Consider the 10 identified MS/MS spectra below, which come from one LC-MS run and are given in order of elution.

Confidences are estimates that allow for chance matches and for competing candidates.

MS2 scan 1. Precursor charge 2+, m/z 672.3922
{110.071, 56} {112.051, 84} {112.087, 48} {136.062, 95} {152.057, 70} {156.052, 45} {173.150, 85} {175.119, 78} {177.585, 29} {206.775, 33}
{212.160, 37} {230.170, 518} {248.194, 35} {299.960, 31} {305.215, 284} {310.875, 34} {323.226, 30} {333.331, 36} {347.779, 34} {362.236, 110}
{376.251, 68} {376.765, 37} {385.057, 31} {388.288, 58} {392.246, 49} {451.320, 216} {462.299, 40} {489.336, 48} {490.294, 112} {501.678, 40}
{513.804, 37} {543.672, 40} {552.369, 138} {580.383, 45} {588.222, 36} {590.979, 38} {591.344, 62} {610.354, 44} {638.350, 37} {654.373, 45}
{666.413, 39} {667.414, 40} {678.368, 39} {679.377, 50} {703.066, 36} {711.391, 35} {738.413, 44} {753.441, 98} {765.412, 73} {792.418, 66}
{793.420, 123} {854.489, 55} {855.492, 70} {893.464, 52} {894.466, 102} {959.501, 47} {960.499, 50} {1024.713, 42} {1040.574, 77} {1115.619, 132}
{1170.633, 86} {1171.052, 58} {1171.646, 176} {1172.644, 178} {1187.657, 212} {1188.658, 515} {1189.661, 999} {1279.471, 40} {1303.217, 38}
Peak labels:
451.32  y1
552.37  y2
666.41  y3
753.44  y4
854.49  y5
362.24  b1
490.29  b2
591.34  b3
678.37  b4
792.42  b5
893.46  b6
462.30  a2
305.22  whole tag
Top hit: [TMTpro]-GQTSNTK[TMTpro]
Estimated probability: 99%
Modified residues: a TMTpro tag on the N-terminus and a TMTpro tag on K7
Molecular formula: C44[13C]14H100N12[15N]4O19
Backbone bonds with an ion: 6 of 6
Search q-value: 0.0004

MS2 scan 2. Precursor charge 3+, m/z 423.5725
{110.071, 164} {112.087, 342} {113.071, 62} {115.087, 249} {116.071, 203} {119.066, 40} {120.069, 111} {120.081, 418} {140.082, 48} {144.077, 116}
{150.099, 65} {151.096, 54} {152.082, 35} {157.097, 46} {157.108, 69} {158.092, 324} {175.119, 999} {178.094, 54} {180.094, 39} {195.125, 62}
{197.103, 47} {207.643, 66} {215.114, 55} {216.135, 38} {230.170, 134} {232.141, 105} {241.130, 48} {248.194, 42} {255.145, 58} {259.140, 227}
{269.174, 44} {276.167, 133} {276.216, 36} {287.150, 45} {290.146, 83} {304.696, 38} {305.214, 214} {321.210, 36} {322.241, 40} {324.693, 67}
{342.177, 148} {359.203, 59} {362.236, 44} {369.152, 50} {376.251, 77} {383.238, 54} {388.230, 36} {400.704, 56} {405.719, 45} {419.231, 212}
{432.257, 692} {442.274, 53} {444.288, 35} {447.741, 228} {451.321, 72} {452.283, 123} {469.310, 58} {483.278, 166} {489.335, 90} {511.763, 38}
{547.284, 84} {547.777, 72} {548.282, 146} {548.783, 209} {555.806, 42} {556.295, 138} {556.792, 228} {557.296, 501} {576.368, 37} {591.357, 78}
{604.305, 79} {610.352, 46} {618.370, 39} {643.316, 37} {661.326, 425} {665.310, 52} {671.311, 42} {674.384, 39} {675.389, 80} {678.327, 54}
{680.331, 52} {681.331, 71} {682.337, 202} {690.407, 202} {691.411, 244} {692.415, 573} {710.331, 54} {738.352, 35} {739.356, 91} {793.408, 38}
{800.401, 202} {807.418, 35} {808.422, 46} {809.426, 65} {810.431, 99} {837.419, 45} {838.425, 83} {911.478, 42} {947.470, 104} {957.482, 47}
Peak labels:
175.12  y1
276.17  y2
432.26  y4
547.28  y5
604.31  y6
661.33  y7
452.28  b1
304.70  b2++
419.23  b5++
447.74  b6++
157.11  y1-H2O
158.09  y1-NH3
259.14  y2-NH3
643.32  y7-H2O
800.40  y8-NH3
400.70  y8-NH3++
591.36  b2-NH3
324.69  b3-NH3++
112.09  immonium R-NH3
120.08  immonium F
305.21  whole tag
Top hit: [TMTpro]-FRGGDGVTR
Estimated probability: 99%
Modified residues: a TMTpro tag on the N-terminus
Molecular formula: C48[13C]7H90N16[15N]2O16
Backbone bonds with an ion: 8 of 8
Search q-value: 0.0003

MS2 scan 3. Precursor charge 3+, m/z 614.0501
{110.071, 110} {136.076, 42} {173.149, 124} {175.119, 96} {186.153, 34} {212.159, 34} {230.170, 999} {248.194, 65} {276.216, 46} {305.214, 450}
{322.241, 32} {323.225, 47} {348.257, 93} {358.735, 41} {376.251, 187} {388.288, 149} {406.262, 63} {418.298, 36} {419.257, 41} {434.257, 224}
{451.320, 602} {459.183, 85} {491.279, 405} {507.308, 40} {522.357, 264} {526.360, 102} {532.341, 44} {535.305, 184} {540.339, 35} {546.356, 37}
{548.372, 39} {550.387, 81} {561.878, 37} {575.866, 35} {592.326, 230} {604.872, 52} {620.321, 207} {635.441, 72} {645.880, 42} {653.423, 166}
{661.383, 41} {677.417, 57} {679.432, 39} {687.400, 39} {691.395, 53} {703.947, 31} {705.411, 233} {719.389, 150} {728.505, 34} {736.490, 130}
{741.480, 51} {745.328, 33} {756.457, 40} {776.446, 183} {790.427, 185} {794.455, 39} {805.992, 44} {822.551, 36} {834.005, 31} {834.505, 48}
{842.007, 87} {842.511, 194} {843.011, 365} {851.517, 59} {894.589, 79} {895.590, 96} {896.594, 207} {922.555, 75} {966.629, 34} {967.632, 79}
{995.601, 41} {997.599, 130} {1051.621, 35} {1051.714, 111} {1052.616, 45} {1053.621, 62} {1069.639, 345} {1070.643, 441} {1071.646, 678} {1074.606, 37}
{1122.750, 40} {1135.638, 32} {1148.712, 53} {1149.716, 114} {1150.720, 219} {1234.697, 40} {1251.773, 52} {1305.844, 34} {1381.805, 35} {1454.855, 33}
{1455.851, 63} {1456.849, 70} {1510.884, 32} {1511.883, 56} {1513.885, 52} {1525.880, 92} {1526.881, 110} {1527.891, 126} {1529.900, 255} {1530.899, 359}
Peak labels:
451.32  y1
550.39  y2
679.43  y3
1305.84  y6
653.42  y6++
703.95  y7++
434.26  b1
535.31  b2
645.88  b6++
406.26  a1
507.31  a2
305.21  whole tag
Top hit: [TMTpro]-ETPPK[TMTpro]EVK[TMTpro]
Estimated probability: 90%
Modified residues: a TMTpro tag on the N-terminus, a TMTpro tag on K5 and a TMTpro tag on K8
Molecular formula: C65[13C]21H145N13[15N]6O23
Backbone bonds with an ion: 5 of 7
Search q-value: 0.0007

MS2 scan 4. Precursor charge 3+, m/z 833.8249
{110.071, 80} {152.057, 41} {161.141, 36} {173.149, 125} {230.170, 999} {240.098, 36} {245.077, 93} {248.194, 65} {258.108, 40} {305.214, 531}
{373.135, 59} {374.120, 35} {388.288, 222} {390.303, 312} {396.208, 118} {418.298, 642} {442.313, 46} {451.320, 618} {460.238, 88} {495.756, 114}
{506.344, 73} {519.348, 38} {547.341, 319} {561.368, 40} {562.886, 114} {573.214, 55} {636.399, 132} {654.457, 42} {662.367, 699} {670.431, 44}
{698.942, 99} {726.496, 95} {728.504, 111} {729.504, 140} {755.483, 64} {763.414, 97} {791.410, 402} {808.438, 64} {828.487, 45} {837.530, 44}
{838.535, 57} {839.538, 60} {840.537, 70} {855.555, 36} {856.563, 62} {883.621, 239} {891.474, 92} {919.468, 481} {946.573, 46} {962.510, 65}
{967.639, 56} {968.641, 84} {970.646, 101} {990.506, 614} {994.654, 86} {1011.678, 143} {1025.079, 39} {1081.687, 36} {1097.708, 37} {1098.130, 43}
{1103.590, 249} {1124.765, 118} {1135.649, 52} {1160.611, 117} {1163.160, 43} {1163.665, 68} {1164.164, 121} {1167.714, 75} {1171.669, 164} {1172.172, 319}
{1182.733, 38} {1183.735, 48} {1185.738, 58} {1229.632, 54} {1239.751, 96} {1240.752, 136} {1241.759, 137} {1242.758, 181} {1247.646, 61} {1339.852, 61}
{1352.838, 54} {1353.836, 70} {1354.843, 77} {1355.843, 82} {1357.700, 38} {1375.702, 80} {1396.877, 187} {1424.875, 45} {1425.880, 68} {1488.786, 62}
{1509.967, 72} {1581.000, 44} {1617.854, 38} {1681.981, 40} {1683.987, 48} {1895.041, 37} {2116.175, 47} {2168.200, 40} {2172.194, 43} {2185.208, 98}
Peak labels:
451.32  y1
883.62  y2
442.31  y2++
1011.68  y3
506.34  y3++
1124.77  y4
562.89  y4++
1339.85  y6
670.43  y6++
1396.88  y7
698.94  y7++
1509.97  y8
755.48  y8++
1581.00  y9
418.30  b1
547.34  b2
662.37  b3
791.41  b4
919.47  b5
990.51  b6
1103.59  b7
1160.61  b8
1247.65  b9
1375.70  b10
1488.79  b11
1025.08  b13++
994.65  y3-NH3
1229.63  b9-H2O
1357.70  b10-H2O
390.30  a1
519.35  a2
763.41  a4
891.47  a5
962.51  a6
240.10  internal-EQ-H2O
245.08  internal-ED
258.11  internal-EQ
373.14  internal-DEQ
374.12  internal-EDE
561.37  internal-QK[TMTpro]
305.21  whole tag
Top hit: [TMTpro]-IEDEQALGSQLQK[TMTpro]K[TMTpro]
Estimated probability: 99%
Modified residues: a TMTpro tag on the N-terminus, a TMTpro tag on K13 and a TMTpro tag on K14
Molecular formula: C91[13C]21H190N22[15N]6O34
Backbone bonds with an ion: 13 of 13
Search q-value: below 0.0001

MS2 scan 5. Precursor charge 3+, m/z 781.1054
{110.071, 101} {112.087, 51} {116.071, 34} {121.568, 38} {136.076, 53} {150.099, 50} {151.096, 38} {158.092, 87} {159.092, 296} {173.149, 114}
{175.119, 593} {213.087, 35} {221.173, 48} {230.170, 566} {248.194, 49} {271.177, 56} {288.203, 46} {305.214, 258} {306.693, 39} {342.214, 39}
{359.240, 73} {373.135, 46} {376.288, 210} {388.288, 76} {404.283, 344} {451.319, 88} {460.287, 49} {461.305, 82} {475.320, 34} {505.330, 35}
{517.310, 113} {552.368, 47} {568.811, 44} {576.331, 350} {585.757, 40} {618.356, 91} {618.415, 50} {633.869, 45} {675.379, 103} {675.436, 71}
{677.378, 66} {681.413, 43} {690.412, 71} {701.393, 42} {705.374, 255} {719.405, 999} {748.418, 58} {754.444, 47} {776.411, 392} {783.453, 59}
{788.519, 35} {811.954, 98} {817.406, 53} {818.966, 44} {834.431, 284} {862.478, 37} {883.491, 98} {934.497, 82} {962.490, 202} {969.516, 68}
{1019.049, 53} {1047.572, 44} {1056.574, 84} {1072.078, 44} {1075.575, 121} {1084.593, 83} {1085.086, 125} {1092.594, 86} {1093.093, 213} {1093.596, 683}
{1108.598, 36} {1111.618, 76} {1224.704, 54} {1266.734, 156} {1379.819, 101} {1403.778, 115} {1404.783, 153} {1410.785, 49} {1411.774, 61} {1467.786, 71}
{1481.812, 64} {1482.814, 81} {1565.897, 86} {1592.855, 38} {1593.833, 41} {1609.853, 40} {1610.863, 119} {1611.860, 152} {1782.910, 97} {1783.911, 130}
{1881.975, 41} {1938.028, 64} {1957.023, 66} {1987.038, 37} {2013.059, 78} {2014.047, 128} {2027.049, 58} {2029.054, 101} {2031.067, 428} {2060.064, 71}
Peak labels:
175.12  y1
288.20  y2
359.24  y3
460.29  y4
517.31  y5
618.36  y6
719.41  y7
834.43  y8
1266.73  y9
633.87  y9++
1379.82  y10
690.41  y10++
1565.90  y11
783.45  y11++
818.97  y12++
883.49  y13++
1938.03  y15
969.52  y15++
404.28  b1
461.31  b2
576.33  b3
705.37  b4
776.41  b5
962.49  b6
1075.58  b7
754.44  b8++
811.95  b9++
862.48  b10++
158.09  y1-NH3
271.18  y2-NH3
342.21  y3-NH3
701.39  y7-H2O
817.41  y8-NH3
681.41  y10-H2O++
1019.05  b14-NH3++
376.29  a1
677.38  a4
748.42  a5
934.50  a6
373.14  internal-GDEA
112.09  immonium R-NH3
159.09  immonium W
305.21  whole tag
Top hit: [TMTpro]-VGDEAWIK[TMTpro]DTTGTALR
Estimated probability: 99%
Modified residues: a TMTpro tag on the N-terminus and a TMTpro tag on K8
Molecular formula: C91[13C]14H171N23[15N]4O32
Backbone bonds with an ion: 15 of 15
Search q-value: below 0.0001

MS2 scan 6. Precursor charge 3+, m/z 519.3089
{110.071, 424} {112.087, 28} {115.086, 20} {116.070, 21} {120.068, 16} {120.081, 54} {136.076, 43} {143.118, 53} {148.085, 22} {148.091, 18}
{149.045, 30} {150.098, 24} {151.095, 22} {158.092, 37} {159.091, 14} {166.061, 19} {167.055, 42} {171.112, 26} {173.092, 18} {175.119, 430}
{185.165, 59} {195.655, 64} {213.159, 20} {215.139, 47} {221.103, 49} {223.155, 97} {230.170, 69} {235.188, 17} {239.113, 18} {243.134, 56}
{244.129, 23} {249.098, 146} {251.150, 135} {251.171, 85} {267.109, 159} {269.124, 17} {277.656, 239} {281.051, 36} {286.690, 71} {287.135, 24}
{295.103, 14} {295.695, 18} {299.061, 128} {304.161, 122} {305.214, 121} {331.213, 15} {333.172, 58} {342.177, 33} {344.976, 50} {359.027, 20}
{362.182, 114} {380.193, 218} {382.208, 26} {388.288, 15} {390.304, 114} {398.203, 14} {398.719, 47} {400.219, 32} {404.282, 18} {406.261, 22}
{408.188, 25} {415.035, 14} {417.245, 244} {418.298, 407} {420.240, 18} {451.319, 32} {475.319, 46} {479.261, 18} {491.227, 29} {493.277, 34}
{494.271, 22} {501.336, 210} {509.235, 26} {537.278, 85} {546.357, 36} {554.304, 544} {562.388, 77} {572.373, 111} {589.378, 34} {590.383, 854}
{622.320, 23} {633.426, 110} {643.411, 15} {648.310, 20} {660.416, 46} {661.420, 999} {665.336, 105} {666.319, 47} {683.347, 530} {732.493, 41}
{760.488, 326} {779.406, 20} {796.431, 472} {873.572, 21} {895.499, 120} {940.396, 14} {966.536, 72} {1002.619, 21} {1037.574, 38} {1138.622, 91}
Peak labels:
175.12  y1
304.16  y2
417.25  y3
554.30  y4
277.66  y4++
683.35  y5
342.18  y5++
796.43  y6
398.72  y6++
895.50  y7
966.54  y8
1037.57  y9
1138.62  y10
418.30  b1
590.38  b3
661.42  b4
760.49  b5
873.57  b6
1002.62  b7
158.09  y1-NH3
287.14  y2-NH3
400.22  y3-NH3
537.28  y4-NH3
665.34  y5-H2O
666.32  y5-NH3
333.17  y5-H2O++
779.41  y6-NH3
501.34  b2-H2O
572.37  b3-H2O
643.41  b4-H2O
390.30  a1
562.39  a3
633.43  a4
732.49  a5
143.12  internal-AV-CO
171.11  internal-AV
173.09  internal-TA
185.17  internal-VI-CO
213.16  internal-VI
215.14  internal-IE-CO
223.16  internal-HL-CO
239.11  internal-EH-CO
243.13  internal-IE
244.13  internal-TAA
249.10  internal-EH-H2O
251.15  internal-HL
267.11  internal-EH
362.18  internal-IEH-H2O
380.19  internal-IEH
479.26  internal-VIEH
493.28  internal-IEHL
509.24  internal-EHLE
110.07  immonium H
112.09  immonium R-NH3
305.21  whole tag
Top hit: [TMTpro]-ITAAVIEHLER
Estimated probability: 99%
Modified residues: a TMTpro tag on the N-terminus
Molecular formula: C63[13C]7H119N17[15N]2O20
Backbone bonds with an ion: 10 of 10
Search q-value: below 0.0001

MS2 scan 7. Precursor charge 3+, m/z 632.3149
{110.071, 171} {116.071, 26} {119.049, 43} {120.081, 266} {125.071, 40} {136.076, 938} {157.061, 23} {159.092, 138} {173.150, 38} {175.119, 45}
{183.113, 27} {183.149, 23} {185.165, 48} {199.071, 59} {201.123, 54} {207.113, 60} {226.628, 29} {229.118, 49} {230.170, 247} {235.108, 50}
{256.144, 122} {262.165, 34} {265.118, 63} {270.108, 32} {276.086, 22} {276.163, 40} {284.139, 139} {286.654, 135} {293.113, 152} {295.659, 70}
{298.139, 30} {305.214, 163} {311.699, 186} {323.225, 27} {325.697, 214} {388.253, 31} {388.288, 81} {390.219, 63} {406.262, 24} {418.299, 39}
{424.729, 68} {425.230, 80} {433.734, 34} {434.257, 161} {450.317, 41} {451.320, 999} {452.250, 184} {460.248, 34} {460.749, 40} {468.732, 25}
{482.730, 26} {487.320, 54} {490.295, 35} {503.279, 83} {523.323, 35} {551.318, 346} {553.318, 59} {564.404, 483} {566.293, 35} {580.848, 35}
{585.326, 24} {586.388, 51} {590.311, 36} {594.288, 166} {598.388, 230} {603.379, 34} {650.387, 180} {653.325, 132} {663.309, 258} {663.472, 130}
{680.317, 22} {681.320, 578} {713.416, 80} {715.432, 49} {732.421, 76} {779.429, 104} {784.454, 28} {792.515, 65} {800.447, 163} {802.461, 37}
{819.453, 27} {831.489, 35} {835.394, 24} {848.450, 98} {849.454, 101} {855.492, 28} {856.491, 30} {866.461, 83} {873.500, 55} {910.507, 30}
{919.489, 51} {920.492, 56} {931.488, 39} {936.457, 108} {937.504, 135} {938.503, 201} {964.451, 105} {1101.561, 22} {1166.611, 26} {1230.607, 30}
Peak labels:
451.32  y1
598.39  y2
713.42  y3
800.45  y4
931.49  y5
434.26  b1
594.29  b2
681.32  b3
964.45  b5
663.31  b3-H2O
406.26  a1
566.29  a2
653.33  a3
936.46  a5
120.08  immonium F
159.09  immonium W
305.21  whole tag
Top hit: [TMTpro]-EC[Carbamidomethyl]SPWMSDFK[TMTpro]
Estimated probability: 99%
Modified residues: a TMTpro tag on the N-terminus, carbamidomethylation on C2 and a TMTpro tag on K10
Molecular formula: C72[13C]14H129N15[15N]4O24S2
Backbone bonds with an ion: 8 of 9
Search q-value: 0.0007
Probably mixed in: [TMTpro]-M[Oxidation]VVESAYEVIK[TMTpro], 3+, precursor 631.36. Ions: b2 551.32, y2 564.40, b3 650.39, y3 663.47, b4 779.43, y4 792.52, b5 866.46, b6 937.50

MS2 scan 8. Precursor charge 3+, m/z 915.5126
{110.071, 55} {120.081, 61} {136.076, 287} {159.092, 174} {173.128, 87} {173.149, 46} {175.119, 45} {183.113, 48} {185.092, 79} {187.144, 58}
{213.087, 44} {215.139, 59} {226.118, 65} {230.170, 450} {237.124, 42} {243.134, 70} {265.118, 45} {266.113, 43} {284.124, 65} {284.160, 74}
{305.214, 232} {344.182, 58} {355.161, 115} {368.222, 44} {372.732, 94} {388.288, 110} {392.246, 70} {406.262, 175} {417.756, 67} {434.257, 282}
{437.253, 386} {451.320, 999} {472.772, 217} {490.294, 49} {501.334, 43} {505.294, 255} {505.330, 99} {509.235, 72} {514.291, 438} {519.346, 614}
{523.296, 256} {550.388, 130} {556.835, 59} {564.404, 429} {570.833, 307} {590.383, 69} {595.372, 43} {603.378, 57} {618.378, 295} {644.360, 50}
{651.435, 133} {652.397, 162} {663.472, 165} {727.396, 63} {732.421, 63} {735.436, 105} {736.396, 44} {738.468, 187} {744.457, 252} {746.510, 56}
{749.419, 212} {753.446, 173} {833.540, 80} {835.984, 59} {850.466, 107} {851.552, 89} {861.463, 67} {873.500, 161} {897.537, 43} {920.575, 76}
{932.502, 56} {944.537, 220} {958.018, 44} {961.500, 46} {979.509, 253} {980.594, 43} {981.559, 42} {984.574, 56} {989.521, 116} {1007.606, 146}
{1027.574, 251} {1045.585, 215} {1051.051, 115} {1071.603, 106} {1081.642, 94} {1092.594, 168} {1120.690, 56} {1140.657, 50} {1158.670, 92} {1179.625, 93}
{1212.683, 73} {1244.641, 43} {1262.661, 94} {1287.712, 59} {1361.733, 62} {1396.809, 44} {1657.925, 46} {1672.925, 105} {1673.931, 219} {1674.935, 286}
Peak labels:
451.32  y1
564.40  y2
663.47  y3
897.54  y5
984.57  y6
1071.60  y7
406.26  b1
519.35  b2
744.46  b4
873.50  b5
944.54  b6
1045.59  b7
1158.67  b8
1287.71  b9
1673.93  b13
746.51  y4-CH4SO
833.54  y5-CH4SO
920.58  y6-CH4SO
1007.61  y7-CH4SO
1120.69  y8-CH4SO
501.33  b2-H2O
1027.57  b7-H2O
1140.66  b8-H2O
344.18  internal-TIE
355.16  internal-PQE
305.21  whole tag
1674.94  b13 M+1
Top hit: [TMTpro]-TLPQEATIETTAISSSM[Oxidation]VIK[TMTpro]
Estimated probability: 99%
Modified residues: a TMTpro tag on the N-terminus, oxidation on M17 and a TMTpro tag on K20
Molecular formula: C107[13C]14H208N24[15N]4O40S
Backbone bonds with an ion: 14 of 19
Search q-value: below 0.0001
Probably mixed in: [TMTpro]-EALMTELSTVK[TMTpro], 2+, precursor 915.53. Ions: b2 505.29, y2 550.39, b3 618.38, y3 651.44, y4 738.47, b4 749.42, b5 850.47, y5 851.55, b6 979.51, y6 980.59, y7 1081.64, b7 1092.59, b8 1179.63, y8 1212.68, y10 1396.81

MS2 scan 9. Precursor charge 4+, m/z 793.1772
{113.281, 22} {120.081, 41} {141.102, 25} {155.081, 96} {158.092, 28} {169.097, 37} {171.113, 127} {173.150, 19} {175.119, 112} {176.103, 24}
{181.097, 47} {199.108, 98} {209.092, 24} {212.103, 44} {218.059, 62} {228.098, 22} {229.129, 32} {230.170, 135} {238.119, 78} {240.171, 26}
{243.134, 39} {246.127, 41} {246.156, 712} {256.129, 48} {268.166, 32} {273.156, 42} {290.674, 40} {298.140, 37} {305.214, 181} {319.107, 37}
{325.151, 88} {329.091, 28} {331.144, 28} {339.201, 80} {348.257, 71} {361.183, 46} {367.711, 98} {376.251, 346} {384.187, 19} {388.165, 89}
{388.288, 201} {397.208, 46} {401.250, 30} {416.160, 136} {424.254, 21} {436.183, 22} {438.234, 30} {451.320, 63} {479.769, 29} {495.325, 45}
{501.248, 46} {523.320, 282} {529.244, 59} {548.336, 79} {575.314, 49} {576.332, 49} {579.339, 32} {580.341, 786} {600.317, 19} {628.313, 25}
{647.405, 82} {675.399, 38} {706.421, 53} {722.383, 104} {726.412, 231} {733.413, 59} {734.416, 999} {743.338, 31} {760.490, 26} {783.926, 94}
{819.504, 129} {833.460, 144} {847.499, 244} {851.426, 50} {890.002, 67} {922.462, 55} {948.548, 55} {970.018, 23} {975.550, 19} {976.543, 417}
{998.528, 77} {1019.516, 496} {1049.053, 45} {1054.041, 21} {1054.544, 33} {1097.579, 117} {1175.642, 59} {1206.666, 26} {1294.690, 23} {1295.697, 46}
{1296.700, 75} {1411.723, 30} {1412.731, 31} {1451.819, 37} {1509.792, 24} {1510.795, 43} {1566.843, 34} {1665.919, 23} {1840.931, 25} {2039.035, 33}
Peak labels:
175.12  y1
246.16  y2
361.18  y3
181.10  y3++
575.31  y5
722.38  y6
851.43  y7
922.46  y8
1019.52  y9
1451.82  y10
726.41  y10++
1566.84  y11
783.93  y11++
1665.92  y12
833.46  y12++
890.00  y13++
970.02  y14++
998.53  y15++
1049.05  y16++
1097.58  y17++
376.25  b1
523.32  b2
580.34  b3
734.42  b5
847.50  b6
976.54  b7
158.09  y1-NH3
229.13  y2-NH3
348.26  a1
495.33  a2
706.42  a5
819.50  a6
948.55  a7
141.10  internal-PA-CO
155.08  internal-GP
169.10  internal-PA
171.11  internal-GL
199.11  internal-PT
212.10  internal-GPG
218.06  internal-GC[Carbamidomethyl]
238.12  internal-PTG-H2O
243.13  internal-LE
256.13  internal-PTG
268.17  internal-PGL
298.14  internal-PAE
319.11  internal-TGC[Carbamidomethyl]
331.14  internal-GC[Carbamidomethyl]I
397.21  internal-PGLE
416.16  internal-PTGC[Carbamidomethyl]
529.24  internal-PTGC[Carbamidomethyl]I
548.34  internal-DK[TMTpro]
628.31  internal-PTGC[Carbamidomethyl]IV
647.41  internal-VDK[TMTpro]
760.49  internal-IVDK[TMTpro]
120.08  immonium F
305.21  whole tag
Top hit: [TMTpro]-AFGPGLEPTGC[Carbamidomethyl]IVDK[TMTpro]PAEFTIDAR
Estimated probability: 99%
Modified residues: a TMTpro tag on the N-terminus, carbamidomethylation on C11 and a TMTpro tag on K15
Molecular formula: C130[13C]14H227N31[15N]4O42S
Backbone bonds with an ion: 21 of 23
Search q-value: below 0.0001

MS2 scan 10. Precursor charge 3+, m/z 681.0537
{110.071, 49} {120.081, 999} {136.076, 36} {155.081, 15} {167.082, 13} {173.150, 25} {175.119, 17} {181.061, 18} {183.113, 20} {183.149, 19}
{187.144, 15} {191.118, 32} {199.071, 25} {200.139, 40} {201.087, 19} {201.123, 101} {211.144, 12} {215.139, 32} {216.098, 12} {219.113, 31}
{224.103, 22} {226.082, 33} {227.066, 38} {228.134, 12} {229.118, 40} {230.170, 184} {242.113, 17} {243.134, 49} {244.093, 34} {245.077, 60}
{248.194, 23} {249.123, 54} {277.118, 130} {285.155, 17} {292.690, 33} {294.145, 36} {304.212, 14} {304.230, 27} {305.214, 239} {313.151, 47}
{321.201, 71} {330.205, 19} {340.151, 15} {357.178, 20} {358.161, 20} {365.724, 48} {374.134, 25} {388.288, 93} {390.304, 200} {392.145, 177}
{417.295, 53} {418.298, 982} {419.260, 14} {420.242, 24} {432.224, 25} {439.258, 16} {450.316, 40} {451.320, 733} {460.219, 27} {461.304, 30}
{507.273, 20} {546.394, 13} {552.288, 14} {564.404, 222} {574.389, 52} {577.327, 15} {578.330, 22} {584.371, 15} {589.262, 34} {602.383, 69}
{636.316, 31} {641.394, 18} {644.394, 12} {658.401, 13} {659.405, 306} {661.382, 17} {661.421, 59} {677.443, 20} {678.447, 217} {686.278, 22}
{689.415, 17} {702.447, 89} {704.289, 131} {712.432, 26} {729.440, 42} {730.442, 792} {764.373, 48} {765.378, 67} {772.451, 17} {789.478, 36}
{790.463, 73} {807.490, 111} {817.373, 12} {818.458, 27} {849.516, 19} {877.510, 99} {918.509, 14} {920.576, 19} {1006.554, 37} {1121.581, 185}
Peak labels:
451.32  y1
564.40  y2
678.45  y3
807.49  y4
920.58  y5
418.30  b1
602.38  b3
659.41  b4
730.44  b5
877.51  b6
1006.55  b7
1121.58  b8
546.39  y2-H2O
661.42  y3-NH3
789.48  y4-H2O
790.46  y4-NH3
584.37  b3-H2O
641.39  b4-H2O
712.43  b5-H2O
390.30  a1
574.39  a3
702.45  a5
849.52  a6
191.12  internal-AF-CO
200.14  internal-NL-CO
201.12  internal-DL-CO
215.14  internal-LE-CO
216.10  internal-SGA
219.11  internal-AF
224.10  internal-PSG-H2O
226.08  internal-EN-H2O
227.07  internal-ED-H2O
228.13  internal-NL
229.12  internal-DL
242.11  internal-PSG
243.13  internal-LE
244.09  internal-EN
245.08  internal-ED
249.12  internal-FE-CO
277.12  internal-FE
313.15  internal-PSGA
340.15  internal-EDL-H2O
357.18  internal-LEN
358.16  internal-EDL
374.13  internal-FED-H2O
392.15  internal-FED
460.22  internal-PSGAF
589.26  internal-PSGAFE
120.08  immonium F
305.21  whole tag
Top hit: [TMTpro]-IPSGAFEDLENLK[TMTpro]
Estimated probability: 99%
Modified residues: a TMTpro tag on the N-terminus and a TMTpro tag on K13
Molecular formula: C80[13C]14H151N17[15N]4O28
Backbone bonds with an ion: 11 of 12
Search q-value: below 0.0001

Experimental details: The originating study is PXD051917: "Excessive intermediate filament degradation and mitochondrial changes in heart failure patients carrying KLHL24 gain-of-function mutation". Sampled organism(s): Homo sapiens. The study asks how a gain-of-function mutation in the ubiquitin ligase adaptor KLHL24 causes heart failure. It compares patient-derived induced pluripotent stem cell cardiomyocytes carrying the mutation with gene-repaired isogenic controls by TMT proteomics, and patient left ventricle tissue with control tissue by label-free proteomics. Proteins were digested with trypsin. Acquisition details: instrument Orbitrap Exploris 480, fragmentation HCD.